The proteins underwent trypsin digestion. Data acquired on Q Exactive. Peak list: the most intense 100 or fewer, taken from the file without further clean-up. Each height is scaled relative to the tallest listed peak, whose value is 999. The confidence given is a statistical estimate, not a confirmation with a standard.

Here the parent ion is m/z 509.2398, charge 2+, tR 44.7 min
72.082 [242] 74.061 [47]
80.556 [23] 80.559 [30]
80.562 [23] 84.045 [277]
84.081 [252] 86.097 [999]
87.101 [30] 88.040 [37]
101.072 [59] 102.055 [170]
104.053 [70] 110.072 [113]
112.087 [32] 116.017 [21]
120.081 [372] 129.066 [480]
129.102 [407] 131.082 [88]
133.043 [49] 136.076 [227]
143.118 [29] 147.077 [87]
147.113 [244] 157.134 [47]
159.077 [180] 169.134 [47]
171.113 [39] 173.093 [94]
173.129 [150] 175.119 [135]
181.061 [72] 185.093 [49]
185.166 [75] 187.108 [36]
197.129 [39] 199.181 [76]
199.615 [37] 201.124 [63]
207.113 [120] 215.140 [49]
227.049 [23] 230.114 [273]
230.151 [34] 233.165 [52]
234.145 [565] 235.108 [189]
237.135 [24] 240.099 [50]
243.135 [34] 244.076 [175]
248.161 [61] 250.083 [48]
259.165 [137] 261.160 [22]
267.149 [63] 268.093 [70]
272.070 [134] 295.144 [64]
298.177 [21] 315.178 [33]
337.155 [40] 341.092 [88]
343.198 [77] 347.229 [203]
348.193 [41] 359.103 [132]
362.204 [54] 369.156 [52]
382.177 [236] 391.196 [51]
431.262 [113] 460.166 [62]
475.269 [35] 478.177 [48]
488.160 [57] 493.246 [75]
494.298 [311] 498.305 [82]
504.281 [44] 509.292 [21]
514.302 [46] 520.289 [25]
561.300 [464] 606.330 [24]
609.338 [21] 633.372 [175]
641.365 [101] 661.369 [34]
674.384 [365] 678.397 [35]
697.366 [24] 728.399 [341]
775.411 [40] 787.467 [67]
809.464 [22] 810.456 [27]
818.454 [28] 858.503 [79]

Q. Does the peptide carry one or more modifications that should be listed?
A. Yes. The peptide carries the following: carbamidomethylation on C2.

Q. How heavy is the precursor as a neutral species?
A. 1016.465 Da, i.e. (m/z − 1.00728) × 2.

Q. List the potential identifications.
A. EC[Carbamidomethyl]SFFISK
P(correct): 99%

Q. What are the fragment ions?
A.
86.10 imm L/I
234.15 y2
129.10 y1-H2O
120.08 imm F
728.40 y6
494.30 y4
84.05 imm E-H2O
84.08 imm K-NH3
147.11 y1
382.18 internal SFF
347.23 y3
102.06 a1
272.07 b2-H2O
359.10 b3-H2O
641.37 y5
133.04 imm C(cam)
348.19 internal FIS
87.10 imm L/I+i
Probable co-eluting peptide: SAALLGITDR [z=2] - b2 159.08, y1 175.12, b3 230.11, b4 343.20, y3 391.20, y4 504.28, y5 561.30, y6 674.38, y7 787.47, y8 858.50